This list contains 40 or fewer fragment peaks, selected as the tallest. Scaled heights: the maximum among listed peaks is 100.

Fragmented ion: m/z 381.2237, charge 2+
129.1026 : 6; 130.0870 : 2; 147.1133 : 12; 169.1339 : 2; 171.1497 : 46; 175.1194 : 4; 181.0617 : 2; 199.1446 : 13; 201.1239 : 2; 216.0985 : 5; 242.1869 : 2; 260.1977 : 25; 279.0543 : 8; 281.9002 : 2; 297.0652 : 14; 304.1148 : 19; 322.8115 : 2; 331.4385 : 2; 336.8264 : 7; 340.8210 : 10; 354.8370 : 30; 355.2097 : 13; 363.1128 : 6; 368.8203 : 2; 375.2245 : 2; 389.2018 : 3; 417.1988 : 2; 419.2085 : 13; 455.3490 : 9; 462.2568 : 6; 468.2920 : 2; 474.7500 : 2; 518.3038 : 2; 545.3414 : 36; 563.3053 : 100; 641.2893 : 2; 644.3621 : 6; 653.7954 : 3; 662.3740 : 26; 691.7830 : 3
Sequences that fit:
- VVTSDLK - near certain
Modified residues: none
Error: -0.3 ppm
Explained intensity: 60%
Order not shown by the fragments: none
Ion assignments: y1 (147.11); y2 (260.20); y3 (375.22); y4 (462.26); y5 (563.31); y6 (662.37); b2 (199.14); y1-H2O (129.10); y1-NH3 (130.09); y2-H2O (242.19); y6-H2O (644.36); a2 (171.15); internal VT (201.12); internal TSD (304.11); internal TSDL (417.20)

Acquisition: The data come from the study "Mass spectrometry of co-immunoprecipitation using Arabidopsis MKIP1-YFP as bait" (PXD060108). This sample is of Arabidopsis thaliana origin. Conditions of this sample: strain: Col-0; extract: anti-YFP co-immunoprecipitate. Enzyme used for proteolysis: trypsin. For these measurements the instrument was Q Exactive. Fragments with a clear isotope pattern were recalculated as singly charged ions.